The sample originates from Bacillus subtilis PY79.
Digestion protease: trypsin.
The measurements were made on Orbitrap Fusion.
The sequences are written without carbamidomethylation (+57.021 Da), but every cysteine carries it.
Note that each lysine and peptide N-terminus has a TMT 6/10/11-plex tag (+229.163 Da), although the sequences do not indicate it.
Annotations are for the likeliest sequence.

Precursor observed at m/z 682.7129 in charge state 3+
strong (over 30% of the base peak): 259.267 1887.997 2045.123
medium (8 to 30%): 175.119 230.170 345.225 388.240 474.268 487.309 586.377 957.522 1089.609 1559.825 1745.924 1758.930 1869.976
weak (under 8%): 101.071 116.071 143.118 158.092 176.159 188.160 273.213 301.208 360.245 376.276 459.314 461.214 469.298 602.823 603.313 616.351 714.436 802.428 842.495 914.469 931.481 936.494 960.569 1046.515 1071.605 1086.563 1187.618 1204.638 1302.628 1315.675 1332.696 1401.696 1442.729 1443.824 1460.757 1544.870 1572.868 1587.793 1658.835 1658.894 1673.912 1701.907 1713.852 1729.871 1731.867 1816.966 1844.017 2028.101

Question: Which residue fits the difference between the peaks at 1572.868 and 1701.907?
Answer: The residue mass of glutamate (E) is 129.043, which matches the gap of 129.039.

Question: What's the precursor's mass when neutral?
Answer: A neutral mass of 2045.117 Da follows from (m/z − 1.00728) × 3.

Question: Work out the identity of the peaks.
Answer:
ion	m/z
y1	175.119
y3	345.225
y4	474.268
y5	603.313
y6	960.569
y7	1089.609
y8	1204.638
y8 2+	602.823
y9	1332.696
y10	1460.757
y11	1559.825
y12	1658.894
y13	1745.924
b1	301.208
b2	388.240
b3	487.309
b4	586.377
b5	714.436
b6	842.495
b7	957.522
b8	1086.563
b9	1443.824
b10	1572.868
b11	1701.907
b12	1758.930
y1-NH3	158.092
y7-H2O	1071.605
y8-NH3	1187.618
y9-NH3	1315.675
b3-H2O	469.298
a1	273.213
a2	360.245
a3	459.314
a10	1544.870
a11	1673.912
int. EKE	616.351
Imm-Q	101.071
whole tag	230.170

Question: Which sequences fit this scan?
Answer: ASVVQQDEKEEGIR
How sure: high

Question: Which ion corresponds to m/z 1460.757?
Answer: m/z: 1460.757 | Ion: y10 | Description: the last 10 residues (QQDEKEEGIR), charge 1+

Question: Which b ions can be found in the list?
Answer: b1, b2, b3, b4, b5, b6, b7, b8, b9, b10, b11 and b12.

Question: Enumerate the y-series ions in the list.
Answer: y1, y3, y4, y5, y6, y7, y8, y9, y10, y11, y12 and y13.